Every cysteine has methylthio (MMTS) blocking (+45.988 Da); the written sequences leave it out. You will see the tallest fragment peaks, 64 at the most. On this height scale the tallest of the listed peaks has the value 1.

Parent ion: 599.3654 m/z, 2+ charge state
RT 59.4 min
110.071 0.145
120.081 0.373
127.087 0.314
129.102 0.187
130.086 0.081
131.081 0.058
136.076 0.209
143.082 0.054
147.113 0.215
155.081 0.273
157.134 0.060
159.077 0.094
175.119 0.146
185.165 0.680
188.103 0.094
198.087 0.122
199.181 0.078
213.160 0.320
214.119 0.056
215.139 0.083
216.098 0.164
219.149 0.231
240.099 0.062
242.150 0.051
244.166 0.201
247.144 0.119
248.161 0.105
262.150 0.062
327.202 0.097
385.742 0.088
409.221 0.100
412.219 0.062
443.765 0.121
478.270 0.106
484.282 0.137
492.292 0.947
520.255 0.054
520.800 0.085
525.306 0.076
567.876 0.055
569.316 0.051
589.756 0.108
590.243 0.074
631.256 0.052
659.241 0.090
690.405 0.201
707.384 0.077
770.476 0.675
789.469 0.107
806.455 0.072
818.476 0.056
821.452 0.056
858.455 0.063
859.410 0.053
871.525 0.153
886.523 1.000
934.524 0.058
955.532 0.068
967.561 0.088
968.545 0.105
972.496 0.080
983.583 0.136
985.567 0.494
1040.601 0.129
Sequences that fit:
- LVNTPSVQLVK, 0.99
Mods: none
Chemical formula: C54H96N14O16
Calculated mass: 1196.7129 Da
Error: +2.8 ppm
Share of listed intensity explained: 33%
Bond coverage: 5 of 10
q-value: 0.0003
Protein: [Pyruvate dehydrogenase (acetyl-transferring)] kinase isozyme 4, mitochondrial (Pdk4, O54937)
Protein positions: 79-89
Organism: Rattus norvegicus
Order taken from the database: L1-V2, S6-V10
Assigned peaks:
129.102: y1-18
130.086: y1-17
147.113: y1
185.165: a2
213.160: b2
327.202: b3
385.742: y7^2
412.219: internal VNTP
484.282: y9-18^2
525.306: b5
770.476: y7
821.452: b8-18
871.525: y8
967.561: y9-18
968.545: y9-17
985.567: y9

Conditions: The sample material stems from Rattus norvegicus. Sample details: strain: BXH6 recombinant inbred; material: liver; genotype: wild type. enzyme=trypsin. Acquisition details: instrument Orbitrap Exploris 480, fragmentation HCD.